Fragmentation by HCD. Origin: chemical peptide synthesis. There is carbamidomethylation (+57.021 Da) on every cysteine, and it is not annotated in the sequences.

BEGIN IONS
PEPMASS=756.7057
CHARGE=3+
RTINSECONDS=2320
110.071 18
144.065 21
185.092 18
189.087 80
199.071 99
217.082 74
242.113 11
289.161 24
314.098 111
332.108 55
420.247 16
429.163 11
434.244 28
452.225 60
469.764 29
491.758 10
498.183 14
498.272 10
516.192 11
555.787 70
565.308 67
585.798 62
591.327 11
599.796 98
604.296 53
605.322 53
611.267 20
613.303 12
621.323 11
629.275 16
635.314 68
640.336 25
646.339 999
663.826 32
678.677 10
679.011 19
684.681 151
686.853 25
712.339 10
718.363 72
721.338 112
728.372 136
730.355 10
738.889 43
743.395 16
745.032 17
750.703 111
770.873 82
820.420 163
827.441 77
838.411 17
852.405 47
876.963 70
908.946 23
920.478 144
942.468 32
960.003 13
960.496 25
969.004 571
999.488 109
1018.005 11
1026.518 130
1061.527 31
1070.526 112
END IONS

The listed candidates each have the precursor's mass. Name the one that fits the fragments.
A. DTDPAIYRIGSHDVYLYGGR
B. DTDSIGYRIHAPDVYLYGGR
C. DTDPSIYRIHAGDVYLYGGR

DTDPSIYRIHAGDVYLYGGR, choice C. Matched b and y ions by option: 17 for A, 16 for B and 28 for C.

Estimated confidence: very strong
Fragment assignments: 110.071 = immonium H, 185.092 = internal-PS, 189.087 = a2, 199.071 = b2-H2O, 217.082 = b2, 289.161 = y3, 314.098 = b3-H2O, 332.108 = b3, 429.163 = b4, 452.225 = y4, 498.183 = b5-H2O, 516.192 = b5, 565.308 = y5, 599.796 = b10^2+, 604.296 = y11^2+, 611.267 = b6-H2O, 629.275 = b6, 635.314 = b11^2+, 646.339 = y17^3+, 663.826 = b12^2+, 684.681 = y18^3+, 712.339 = b13-H2O^2+, 718.363 = y19^3+, 721.338 = b13^2+, 728.372 = y6, 738.889 = y13^2+, 750.703 = precursor-H2O^3+, 770.873 = b14^2+, 820.420 = y14^2+, 827.441 = y7, 852.405 = b15^2+, 876.963 = y15^2+, 908.946 = b16^2+, 920.478 = y16^2+, 942.468 = y8, 960.003 = y17-H2O^2+, 960.496 = y17-NH3^2+, 969.004 = y17^2+, 999.488 = y9, 1018.005 = y18-NH3^2+, 1026.518 = y18^2+, 1061.527 = b9, 1070.526 = y10